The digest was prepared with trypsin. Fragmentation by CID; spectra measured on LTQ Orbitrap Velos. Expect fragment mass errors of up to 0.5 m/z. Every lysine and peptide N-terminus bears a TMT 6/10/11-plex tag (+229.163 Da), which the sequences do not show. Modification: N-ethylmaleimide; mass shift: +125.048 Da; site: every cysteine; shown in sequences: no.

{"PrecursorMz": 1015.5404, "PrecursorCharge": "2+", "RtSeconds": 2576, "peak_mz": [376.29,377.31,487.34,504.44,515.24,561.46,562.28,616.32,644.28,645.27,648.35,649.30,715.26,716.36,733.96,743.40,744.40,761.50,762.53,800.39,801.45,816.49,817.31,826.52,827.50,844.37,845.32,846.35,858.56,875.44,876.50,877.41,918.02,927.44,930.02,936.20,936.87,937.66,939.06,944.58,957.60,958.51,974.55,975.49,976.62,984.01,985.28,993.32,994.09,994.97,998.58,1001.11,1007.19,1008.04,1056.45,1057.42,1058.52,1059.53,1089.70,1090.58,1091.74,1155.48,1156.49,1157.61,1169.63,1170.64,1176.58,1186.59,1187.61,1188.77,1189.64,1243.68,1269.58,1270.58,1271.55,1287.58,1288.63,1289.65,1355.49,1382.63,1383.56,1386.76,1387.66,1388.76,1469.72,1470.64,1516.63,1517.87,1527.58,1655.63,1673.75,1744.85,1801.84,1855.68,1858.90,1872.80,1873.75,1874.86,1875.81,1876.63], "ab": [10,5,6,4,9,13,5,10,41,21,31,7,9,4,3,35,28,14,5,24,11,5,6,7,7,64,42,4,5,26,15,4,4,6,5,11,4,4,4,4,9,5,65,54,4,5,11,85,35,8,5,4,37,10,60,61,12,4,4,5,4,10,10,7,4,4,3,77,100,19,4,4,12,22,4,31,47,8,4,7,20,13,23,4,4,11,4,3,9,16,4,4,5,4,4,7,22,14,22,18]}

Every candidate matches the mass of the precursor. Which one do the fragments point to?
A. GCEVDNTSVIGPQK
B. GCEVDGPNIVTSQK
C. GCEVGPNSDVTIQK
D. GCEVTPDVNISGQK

Answer D: GCEVTPDVNISGQK. Counting the matched b and y ions gives 10 for A, 8 for B, 10 for C and 21 for D.

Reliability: 0.99
Identified fragments: 376.29 [y1], 504.44 [y2], 515.24 [b2], 561.46 [y3], 562.28 [y3 M+1], 616.32 [a3], 644.28 [b3], 645.27 [b3 M+1], 648.35 [y4], 649.30 [y4 M+1], 715.26 [a4], 743.40 [b4], 761.50 [y5], 762.53 [y5 M+1], 816.49 [a5], 844.37 [b5], 845.32 [b5 M+1], 875.44 [y6], 876.50 [y6 M+1], 957.60 [y7-17], 958.51 [y7-17 M+1], 974.55 [y7], 1056.45 [b7], 1089.70 [y8], 1155.48 [b8], 1169.63 [y9-17], 1186.59 [y9], 1269.58 [b9], 1270.58 [y10-17], 1271.55 [y10-17 M+1], 1287.58 [y10], 1382.63 [b10], 1386.76 [y11], 1469.72 [b11]